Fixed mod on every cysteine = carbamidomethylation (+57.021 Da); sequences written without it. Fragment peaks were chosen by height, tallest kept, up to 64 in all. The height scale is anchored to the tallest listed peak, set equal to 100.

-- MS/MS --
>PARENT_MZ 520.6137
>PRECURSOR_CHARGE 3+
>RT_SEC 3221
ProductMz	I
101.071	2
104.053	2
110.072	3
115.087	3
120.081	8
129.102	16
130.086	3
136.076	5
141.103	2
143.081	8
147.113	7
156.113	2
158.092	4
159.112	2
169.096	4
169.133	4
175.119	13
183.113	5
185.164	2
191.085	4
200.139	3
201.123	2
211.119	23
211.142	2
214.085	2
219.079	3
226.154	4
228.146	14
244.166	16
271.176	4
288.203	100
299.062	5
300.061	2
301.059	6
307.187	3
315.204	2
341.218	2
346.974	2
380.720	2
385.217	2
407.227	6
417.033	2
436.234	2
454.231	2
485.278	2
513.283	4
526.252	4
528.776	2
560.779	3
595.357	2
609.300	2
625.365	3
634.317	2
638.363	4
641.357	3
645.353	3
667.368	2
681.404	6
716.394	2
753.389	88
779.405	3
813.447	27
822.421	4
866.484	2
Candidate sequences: no confident match
Measured neutral mass: 1558.819 Da

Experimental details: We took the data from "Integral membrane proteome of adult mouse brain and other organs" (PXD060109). Sample origin: Mus musculus. Sample details: genotype: wild type; material: skeletal muscle; extract: integral membrane fraction (carbonate-extracted); time: adult. Digestion enzyme: trypsin.